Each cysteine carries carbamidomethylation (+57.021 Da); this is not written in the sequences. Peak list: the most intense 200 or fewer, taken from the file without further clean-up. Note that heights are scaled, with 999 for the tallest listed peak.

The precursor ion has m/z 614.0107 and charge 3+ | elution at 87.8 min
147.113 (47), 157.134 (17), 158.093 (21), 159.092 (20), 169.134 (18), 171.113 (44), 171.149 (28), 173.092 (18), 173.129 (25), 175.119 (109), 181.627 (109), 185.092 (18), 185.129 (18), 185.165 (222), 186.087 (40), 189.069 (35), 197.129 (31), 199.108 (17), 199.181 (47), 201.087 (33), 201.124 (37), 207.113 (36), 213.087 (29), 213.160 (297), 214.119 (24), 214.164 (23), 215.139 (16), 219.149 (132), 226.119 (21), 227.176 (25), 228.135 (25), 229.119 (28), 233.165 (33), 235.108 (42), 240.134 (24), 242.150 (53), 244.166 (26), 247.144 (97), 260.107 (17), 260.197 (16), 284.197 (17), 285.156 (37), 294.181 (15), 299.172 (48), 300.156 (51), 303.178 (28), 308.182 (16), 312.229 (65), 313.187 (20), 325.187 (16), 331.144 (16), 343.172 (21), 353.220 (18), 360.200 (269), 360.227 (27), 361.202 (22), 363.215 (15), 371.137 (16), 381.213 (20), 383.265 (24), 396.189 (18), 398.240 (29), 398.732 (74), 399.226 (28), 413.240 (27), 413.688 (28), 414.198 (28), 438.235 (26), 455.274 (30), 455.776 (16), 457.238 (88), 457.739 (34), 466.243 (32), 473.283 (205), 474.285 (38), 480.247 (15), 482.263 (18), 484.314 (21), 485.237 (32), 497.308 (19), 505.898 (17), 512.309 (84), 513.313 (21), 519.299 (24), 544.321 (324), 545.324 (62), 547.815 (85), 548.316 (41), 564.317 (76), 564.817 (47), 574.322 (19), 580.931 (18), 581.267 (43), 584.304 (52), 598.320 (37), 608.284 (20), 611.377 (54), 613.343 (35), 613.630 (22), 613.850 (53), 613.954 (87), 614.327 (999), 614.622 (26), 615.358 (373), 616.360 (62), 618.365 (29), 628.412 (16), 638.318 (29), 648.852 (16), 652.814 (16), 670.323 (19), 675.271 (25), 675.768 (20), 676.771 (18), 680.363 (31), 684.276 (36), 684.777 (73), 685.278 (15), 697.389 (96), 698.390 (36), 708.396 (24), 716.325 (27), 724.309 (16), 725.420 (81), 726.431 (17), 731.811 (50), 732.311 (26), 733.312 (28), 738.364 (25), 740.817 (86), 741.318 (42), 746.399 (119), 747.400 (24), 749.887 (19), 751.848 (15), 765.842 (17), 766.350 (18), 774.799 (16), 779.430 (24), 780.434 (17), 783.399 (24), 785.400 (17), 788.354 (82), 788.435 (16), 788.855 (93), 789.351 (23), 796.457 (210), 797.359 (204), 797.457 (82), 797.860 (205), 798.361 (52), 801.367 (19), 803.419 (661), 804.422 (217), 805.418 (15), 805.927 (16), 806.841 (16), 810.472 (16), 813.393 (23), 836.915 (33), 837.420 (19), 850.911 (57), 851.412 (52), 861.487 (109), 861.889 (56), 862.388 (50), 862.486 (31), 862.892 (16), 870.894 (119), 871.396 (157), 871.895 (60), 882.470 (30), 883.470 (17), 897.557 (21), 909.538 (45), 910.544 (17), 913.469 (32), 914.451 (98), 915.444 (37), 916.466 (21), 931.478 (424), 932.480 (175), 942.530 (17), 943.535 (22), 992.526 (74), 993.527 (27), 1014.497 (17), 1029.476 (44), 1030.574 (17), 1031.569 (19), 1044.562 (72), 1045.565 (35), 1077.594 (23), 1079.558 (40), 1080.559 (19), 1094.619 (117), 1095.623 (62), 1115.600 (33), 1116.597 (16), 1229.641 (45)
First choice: VLVAEVNALQGMAAIGQR
Probability correct: 99%
Mods: none; Theoretical neutral mass: 1839.0037 Da; Precursor error: +3.6 ppm; Share of listed intensity explained: 45%; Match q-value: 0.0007; Observed mass: 1839.010 Da
Fragment matches:
m/z 803.419: y8
m/z 931.478: y9
m/z 544.321: y5
m/z 213.160: b2
m/z 360.200: y3
m/z 185.165: a2
m/z 804.422: y8 M+1
m/z 796.457: b8
m/z 473.283: y4
m/z 932.480: y9 M+1
m/z 746.399: y7
m/z 1094.619: b11
m/z 175.119: y1
m/z 914.451: y9-NH3
m/z 512.309: b5
m/z 797.457: b8 M+1
m/z 725.420: b7
m/z 1044.562: y10
m/z 312.229: b3
m/z 1095.623: b11 M+1
m/z 545.324: y5 M+1
m/z 611.377: b6
m/z 242.150: LQ internal
m/z 300.156: VAE internal
m/z 299.172: NAL internal
m/z 909.538: b9
m/z 1229.641: y12
m/z 171.113: VA internal
m/z 186.087: NA internal
m/z 474.285: y4 M+1
m/z 201.124: EV-CO internal
m/z 285.156: VNA internal
m/z 1045.565: y10 M+1
m/z 189.069: GM internal
m/z 201.087: AE internal
m/z 1115.600: y11
m/z 466.243: y9^2+
m/z 455.274: y4-H2O
m/z 398.240: VNAL internal
m/z 414.198: AEVN internal
m/z 229.119: EV internal
m/z 303.178: y2
m/z 399.226: VAEV internal
m/z 413.240: LVAE internal
m/z 747.400: y7 M+1
m/z 708.396: b7-NH3
m/z 214.119: VN internal
m/z 779.430: b8-NH3
m/z 383.265: b4
m/z 214.164: b2 M+1
m/z 1077.594: b11-NH3
m/z 361.202: y3 M+1
m/z 484.314: a5
m/z 158.093: y1-NH3
m/z 513.313: b5 M+1
m/z 343.172: y3-NH3
m/z 313.187: ALQ internal
m/z 173.092: AE-CO internal
m/z 185.129: AL internal
m/z 910.544: b9 M+1
m/z 284.197: LVA internal
m/z 157.134: AL-CO internal
m/z 260.107: GMA internal
m/z 780.434: b8-NH3 M+1
m/z 1116.597: y11 M+1
m/z 308.182: y6^2+
m/z 331.144: GMAA internal
m/z 805.418: y8 M+2

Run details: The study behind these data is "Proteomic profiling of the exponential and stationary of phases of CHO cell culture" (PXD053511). Sample species: Cricetulus griseus. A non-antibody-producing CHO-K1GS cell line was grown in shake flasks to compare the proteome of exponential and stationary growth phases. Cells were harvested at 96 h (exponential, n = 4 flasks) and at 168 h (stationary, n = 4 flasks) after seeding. Sample conditions: strain: CHO-K1GS (non-antibody producing); material: cell pellet; medium: CD FortiCHO with 4 mM L-glutamine; treatment: cycloheximide before harvest; dose: 100 µg/ml for 5 min; time: 96 h (exponential phase). Cleaved with trypsin. Precursors were fragmented using HCD; instrument: Orbitrap Eclipse.